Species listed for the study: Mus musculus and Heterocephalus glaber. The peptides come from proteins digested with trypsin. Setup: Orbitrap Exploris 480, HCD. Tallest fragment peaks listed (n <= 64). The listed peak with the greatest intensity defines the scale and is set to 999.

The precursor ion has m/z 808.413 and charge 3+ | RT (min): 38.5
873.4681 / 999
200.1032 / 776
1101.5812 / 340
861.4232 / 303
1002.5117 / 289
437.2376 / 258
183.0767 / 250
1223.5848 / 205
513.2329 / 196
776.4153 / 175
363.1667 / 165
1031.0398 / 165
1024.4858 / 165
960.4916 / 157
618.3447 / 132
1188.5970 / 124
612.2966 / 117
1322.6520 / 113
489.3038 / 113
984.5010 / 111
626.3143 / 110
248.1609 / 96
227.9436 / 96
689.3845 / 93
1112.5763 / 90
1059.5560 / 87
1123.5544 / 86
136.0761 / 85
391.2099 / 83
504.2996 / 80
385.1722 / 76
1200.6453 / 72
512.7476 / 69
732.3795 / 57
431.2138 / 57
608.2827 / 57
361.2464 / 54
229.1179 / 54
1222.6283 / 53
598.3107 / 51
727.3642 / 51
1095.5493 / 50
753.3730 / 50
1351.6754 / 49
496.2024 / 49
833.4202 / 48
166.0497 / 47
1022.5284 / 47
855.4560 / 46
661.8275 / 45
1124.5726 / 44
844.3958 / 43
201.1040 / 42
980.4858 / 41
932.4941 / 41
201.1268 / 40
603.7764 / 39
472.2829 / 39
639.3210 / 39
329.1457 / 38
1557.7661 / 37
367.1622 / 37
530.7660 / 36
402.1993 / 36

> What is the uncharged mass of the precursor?
Mass (neutral) 2422.217 Da, computed as (m/z − 1.00728) × 3.

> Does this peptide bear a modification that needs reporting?
Modifications to report: none.

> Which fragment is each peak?
m/z 873.4681: y8
m/z 200.1032: b2
m/z 1101.5812: y10
m/z 1002.5117: y9
m/z 437.2376: y8^2
m/z 183.0767: b2-NH3
m/z 1223.5848: b11
m/z 513.2329: internal PSAEQ
m/z 776.4153: y7
m/z 363.1667: b3
m/z 1031.0398: y19^2
m/z 618.3447: y5
m/z 612.2966: b11^2
m/z 1322.6520: b12
m/z 489.3038: y4
m/z 984.5010: y9-H2O
m/z 626.3143: internal PSAEQI
m/z 248.1609: y2
m/z 689.3845: y6
m/z 1112.5763: y20^2
m/z 136.0761: Y immonium
m/z 391.2099: internal PGVH
m/z 385.1722: internal EPSA
m/z 1200.6453: y11
m/z 361.2464: y3
m/z 229.1179: internal EV
m/z 753.3730: b7
m/z 1022.5284: y19-NH3^2
m/z 855.4560: y8-H2O
m/z 661.8275: b12^2
m/z 201.1040: b2 M+1
m/z 980.4858: b9
m/z 603.7764: b11-NH3^2
m/z 472.2829: y4-NH3
m/z 329.1457: internal AEQ
m/z 1557.7661: y14

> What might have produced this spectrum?
AQYPGVHINNEVVEPSAEQITK
Conf.: confident
Other candidates: none in contention

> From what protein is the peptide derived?
Histamine N-methyltransferase (Hnmt, A0AAX6RA49, Heterocephalus glaber), residues 88 to 109.

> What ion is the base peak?
m/z 873.4681: y8, the last 8 residues (PSAEQITK), charge 1+.

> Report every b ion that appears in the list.
b2, b3, b7, b9, b11 and b12.

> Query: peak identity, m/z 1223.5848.
At m/z 1223.5848 the ion is b11, which denotes the first 11 residues (AQYPGVHINNE), charge 1+.